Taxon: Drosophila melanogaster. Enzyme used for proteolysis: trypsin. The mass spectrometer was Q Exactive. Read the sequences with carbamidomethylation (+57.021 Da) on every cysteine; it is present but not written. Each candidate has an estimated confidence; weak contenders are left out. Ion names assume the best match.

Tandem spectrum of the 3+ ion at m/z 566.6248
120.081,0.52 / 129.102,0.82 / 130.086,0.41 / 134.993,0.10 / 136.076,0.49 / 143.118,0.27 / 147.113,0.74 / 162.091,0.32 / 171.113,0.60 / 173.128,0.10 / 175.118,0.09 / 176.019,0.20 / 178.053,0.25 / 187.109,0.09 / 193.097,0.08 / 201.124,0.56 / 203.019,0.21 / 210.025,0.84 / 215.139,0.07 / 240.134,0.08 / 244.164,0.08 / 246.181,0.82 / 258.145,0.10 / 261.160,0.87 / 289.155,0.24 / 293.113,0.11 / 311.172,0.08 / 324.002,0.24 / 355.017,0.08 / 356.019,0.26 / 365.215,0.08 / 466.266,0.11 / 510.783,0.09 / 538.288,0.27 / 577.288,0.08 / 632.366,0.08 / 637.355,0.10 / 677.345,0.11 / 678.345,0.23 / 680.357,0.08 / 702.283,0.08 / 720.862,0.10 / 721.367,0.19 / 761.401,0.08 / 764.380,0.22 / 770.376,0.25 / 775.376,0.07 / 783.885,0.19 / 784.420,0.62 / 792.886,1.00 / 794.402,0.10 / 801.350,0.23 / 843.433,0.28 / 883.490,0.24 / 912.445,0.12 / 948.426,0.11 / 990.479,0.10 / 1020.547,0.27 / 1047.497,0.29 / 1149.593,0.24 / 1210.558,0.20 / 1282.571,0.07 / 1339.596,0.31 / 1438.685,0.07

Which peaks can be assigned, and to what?
| m/z | ion |
|---|---|
| 120.08 | imm. F |
| 129.10 | y(1)-H2O |
| 130.09 | y(1)-NH3 |
| 136.08 | imm. Y |
| 143.12 | a(2) |
| 147.11 | y(1) |
| 171.11 | b(2) |
| 240.13 | b(3)-H2O |
| 246.18 | y(2) |
| 258.15 | b(3) |
| 293.11 | internal-YE |
| 510.78 | y(8) 2+ |
| 538.29 | y(4) |
| 637.36 | y(5) |
| 677.35 | y(11) 2+ |
| 720.86 | y(12) 2+ |
| 764.38 | y(13) 2+ |
| 783.89 | y(14)-H2O 2+ |
| 784.42 | y(6) |
| 792.89 | y(14) 2+ |
| 883.49 | y(7) |
| 1020.55 | y(8) |
| 1149.59 | y(9) |

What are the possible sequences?
IGSSGFEHVFVYEVK (almost certain, 99%)

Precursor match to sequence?
Calc. m/z 566.6226, error +3.8 ppm.

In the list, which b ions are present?
b2 and b3.